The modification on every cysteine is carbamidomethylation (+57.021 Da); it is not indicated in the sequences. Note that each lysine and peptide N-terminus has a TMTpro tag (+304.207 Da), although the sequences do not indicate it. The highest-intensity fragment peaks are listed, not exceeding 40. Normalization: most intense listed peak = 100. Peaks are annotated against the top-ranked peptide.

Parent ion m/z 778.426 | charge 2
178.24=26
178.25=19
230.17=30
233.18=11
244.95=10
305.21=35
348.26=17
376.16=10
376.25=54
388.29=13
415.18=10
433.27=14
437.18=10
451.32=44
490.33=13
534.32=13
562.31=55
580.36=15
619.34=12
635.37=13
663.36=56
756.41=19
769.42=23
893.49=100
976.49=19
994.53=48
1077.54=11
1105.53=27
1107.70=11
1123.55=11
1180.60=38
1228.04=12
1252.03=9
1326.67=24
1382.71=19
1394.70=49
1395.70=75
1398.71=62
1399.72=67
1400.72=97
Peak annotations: [(305.21, "cleaved tag"), (348.26, "a1"), (376.25, "b1"), (433.27, "b2"), (451.32, "y1"), (534.32, "a3"), (562.31, "b3"), (580.36, "y2"), (635.37, "a4"), (663.36, "b4"), (769.42, "p-H2O^2+"), (893.49, "y5"), (976.49, "b7"), (994.53, "y6"), (1077.54, "a8"), (1105.53, "b8"), (1180.60, "y8")]
Putative peptide: AGETPSEEK (0.99)
PTMs: only the fixed ones | Monoisotopic mass: 1554.8386 Da | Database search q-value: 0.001 | Protein match: Neuromodulin (GAP43, P17677) | Position in protein: 104-112 | Protein's organism: Homo sapiens | Precursor neutral mass: 1554.837 Da | Stretches of unproven order: P5-E7

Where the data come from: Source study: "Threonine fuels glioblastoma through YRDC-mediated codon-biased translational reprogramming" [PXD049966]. Species: Homo sapiens. The study asks how threonine and the tRNA t6A-modifying enzyme YRDC support elevated translation in glioblastoma stem cells. Proteomes of patient-derived glioblastoma stem cells grown in control or threonine-altered medium were compared using multiplexed TMTpro labelling. Sample details: strain: GSC456; material: glioblastoma stem cells; health: glioblastoma; fraction: 04. The protease here was trypsin. Measured on Orbitrap Fusion Lumos (HCD).